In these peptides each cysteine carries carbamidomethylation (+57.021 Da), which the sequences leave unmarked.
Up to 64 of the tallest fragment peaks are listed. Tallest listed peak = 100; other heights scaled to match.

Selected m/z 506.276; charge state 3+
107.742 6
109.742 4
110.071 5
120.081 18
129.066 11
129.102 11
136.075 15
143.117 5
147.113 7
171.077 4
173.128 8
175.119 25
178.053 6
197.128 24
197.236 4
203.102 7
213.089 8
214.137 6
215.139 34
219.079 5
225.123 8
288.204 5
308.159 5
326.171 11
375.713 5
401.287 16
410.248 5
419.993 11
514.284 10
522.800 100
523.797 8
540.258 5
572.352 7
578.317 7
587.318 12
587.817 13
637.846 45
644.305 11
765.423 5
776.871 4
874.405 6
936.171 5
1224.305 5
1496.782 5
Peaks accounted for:
175.119	y1
288.204	y2
401.287	y3
410.248	y6++
522.800	y8++
587.318	y9++
637.846	y10++
514.284	y8-NH3++
578.317	y9-H2O++
225.123	b2-H2O
326.171	b3-H2O
215.139	a2
120.081	immonium F
587.817	y9++ isotope
Candidate peptides:
* EITEPQRFDIIR: confident
Elemental formula: C67H109N19O21; Calculated mass: 1515.8045 Da; Explained intensity: 59%; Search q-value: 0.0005; From protein: dihydroxy-acid dehydratase (ASPBRDRAFT_140576, A0A1L9UZG6); Taxon: Aspergillus brasiliensis

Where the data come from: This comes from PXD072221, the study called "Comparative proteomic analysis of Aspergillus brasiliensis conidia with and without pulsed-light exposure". The sample was taken from Aspergillus brasiliensis CBS 101740. Conditions of this sample: strain: CBS 101740; material: conidia; treatment: pulsed light; dose: 1.24 J/cm2. Digestion of the proteins employed trypsin. The instrument in this experiment was Q Exactive HF.